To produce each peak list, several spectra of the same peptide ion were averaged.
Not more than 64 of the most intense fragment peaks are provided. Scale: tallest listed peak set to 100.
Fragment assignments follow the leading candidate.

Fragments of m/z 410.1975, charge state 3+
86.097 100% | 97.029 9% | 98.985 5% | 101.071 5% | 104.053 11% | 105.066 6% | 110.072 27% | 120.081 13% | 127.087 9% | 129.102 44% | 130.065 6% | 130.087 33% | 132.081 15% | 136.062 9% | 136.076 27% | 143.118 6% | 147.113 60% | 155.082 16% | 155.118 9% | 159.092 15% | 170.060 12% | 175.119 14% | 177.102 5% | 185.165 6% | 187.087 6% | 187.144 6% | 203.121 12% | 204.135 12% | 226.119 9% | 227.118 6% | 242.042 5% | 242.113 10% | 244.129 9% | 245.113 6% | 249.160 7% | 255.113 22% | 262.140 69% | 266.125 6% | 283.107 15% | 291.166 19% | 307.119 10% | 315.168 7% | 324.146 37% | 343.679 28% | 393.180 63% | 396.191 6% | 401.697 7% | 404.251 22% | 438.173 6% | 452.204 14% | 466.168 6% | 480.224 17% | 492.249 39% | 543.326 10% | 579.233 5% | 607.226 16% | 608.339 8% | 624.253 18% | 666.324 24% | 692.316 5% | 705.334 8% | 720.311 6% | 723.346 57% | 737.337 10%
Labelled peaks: y1 +K = 147.113, y2 +D = 262.140, y3 +M = 393.180, y4 +V = 492.249, b2 +WH = 324.146, b3 +Q = 452.204, b5 +N(deam)G = 624.253, b6 +L = 737.337, y1-18 = 129.102, y1-17 = 130.087, y2-18 = 244.129, y2-17 = 245.113, b5-17 = 607.226, b6-17 = 720.311, int HQ = 266.125, int HQN(deam)G = 438.173, imm(L/I) = 86.097, imm(Q) = 101.071, imm(M) = 104.053, imm(H) = 110.072, imm(W) = 159.092
Leading candidate: WHQN(deam)GLVMDK
Match confidence: very high, 98%
Elemental formula: C54H81N15O16S; Share of listed intensity explained: 54%; Backbone bonds with an ion: 7 of 9; Order taken from the database: W1-H2, N4-G5

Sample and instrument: The specimen is from Escherichia coli. The data were collected using HCD fragmentation.